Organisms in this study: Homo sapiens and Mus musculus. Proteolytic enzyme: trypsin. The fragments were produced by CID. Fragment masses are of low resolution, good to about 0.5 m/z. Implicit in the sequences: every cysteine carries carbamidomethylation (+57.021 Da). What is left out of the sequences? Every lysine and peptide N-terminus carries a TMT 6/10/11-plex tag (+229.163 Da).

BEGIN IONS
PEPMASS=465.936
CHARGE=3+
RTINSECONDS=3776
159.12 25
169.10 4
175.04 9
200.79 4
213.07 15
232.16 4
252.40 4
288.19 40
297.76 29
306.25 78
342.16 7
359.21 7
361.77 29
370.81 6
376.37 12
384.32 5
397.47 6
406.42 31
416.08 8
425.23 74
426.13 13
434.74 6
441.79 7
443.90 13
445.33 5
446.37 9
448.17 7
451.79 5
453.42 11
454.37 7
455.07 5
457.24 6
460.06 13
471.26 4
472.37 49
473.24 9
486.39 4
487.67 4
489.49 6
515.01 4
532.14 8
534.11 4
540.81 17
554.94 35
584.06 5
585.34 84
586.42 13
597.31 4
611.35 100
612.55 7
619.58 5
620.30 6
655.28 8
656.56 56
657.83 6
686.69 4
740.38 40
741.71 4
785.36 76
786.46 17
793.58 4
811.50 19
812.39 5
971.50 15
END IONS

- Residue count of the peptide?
  9 residues in total.

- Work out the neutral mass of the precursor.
  1394.786 Da, where the mass equals 3 times (m/z − 1.00728).

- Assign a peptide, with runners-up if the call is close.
  ELLAEWHLR (firm)

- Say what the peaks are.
  159.12: imm. W, 175.04: y1, 213.07: y3²⁺, 288.19: y2, 306.25: y4²⁺, 359.21: b1, 361.77: y5-H2O²⁺, 370.81: y5²⁺, 406.42: y6²⁺, 425.23: y3, 426.13: y3 M+1, 460.06: precursor-H2O³⁺, 472.37: b2, 473.24: b2 M+1, 486.39: b6²⁺, 554.94: b7²⁺, 585.34: b3, 586.42: b3 M+1, 611.35: y4 or b8²⁺, 740.38: y5, 785.36: b5, 786.46: b5 M+1, 811.50: y6, 812.39: y6 M+1, 971.50: b6

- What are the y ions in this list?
  y1, y2, y3, y4, y5 and y6.

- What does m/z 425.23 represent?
  It is y3 at m/z 425.23: the last 3 residues (HLR), charge 1+.